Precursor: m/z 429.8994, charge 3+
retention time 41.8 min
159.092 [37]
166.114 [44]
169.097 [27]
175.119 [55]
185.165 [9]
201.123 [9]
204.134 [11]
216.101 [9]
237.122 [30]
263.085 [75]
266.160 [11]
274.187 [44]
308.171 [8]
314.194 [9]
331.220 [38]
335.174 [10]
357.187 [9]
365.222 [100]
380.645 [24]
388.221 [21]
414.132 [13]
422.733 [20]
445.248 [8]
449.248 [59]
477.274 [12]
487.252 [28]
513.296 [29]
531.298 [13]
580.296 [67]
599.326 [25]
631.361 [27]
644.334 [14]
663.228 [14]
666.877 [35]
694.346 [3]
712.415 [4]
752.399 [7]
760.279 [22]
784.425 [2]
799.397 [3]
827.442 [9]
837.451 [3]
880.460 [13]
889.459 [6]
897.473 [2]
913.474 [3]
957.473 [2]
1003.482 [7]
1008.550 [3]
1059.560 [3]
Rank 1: KWEDIGLDRR (0.99)
Modified residues: none
Monoisotopic mass: 1286.6731 Da
Precursor error: +2.5 ppm
Share of listed intensity explained: 42%
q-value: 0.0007
Identified fragments: 365.222 -> y6²⁺, 580.296 -> y9²⁺, 175.119 -> y1, 166.114 -> y2²⁺, 331.220 -> y2, 159.092 -> Imm-W, 487.252 -> y8²⁺, 599.326 -> y5-NH3, 422.733 -> y7²⁺, 314.194 -> y2-NH3, 827.442 -> y7-NH3, 712.415 -> y6-NH3, 957.473 -> b8

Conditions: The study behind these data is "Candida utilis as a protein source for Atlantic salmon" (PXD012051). The sample originates from Salmo salar. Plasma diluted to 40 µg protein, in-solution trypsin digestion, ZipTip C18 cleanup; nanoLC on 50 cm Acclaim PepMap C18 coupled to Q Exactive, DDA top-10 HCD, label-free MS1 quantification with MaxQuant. Sample details: material: blood plasma. Enzyme: trypsin. The instrument used was Q Exactive.